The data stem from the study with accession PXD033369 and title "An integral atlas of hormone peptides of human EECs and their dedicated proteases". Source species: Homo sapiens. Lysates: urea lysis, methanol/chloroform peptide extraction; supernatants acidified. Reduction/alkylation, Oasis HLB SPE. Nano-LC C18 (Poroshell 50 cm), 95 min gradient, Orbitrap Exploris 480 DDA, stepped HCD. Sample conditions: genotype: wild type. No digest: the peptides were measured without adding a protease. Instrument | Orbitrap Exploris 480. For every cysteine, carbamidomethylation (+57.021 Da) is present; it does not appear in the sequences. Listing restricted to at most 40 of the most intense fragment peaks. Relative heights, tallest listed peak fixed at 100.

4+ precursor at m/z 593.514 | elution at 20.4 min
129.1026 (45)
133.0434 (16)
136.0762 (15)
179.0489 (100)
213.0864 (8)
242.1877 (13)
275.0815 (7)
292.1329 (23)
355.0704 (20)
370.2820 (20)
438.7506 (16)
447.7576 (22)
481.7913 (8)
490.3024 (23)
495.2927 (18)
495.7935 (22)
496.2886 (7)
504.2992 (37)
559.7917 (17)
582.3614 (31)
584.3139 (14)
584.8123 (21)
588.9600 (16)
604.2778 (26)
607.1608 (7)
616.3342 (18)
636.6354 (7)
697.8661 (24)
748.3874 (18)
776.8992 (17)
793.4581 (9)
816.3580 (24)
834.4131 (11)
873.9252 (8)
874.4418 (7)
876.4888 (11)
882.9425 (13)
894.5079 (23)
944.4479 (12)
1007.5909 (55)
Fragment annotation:
y6 748.39
y9++ 559.79
y10++ 616.33
y11++ 697.87
y13++ 776.90
y14++ 834.41
y15++ 882.94
y15+++ 588.96
b5 607.16
y1-H2O 129.10
immonium C(cam) 133.04
immonium Y 136.08
Rank 1: DGCNCPDGTYLNQKGECVRK [0.90]
Molecular formula: C94H151N31O35S3 | Bond coverage: 7 of 19 | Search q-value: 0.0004 | Protein: Mucin-6 (MUC6, Q6W4X9) | Location: 699-718 | Organism: Homo sapiens | Neutral mass: 2370.027 Da | Stretches of unproven order: D1-C5, G8-T9, N12-K14, G15-K20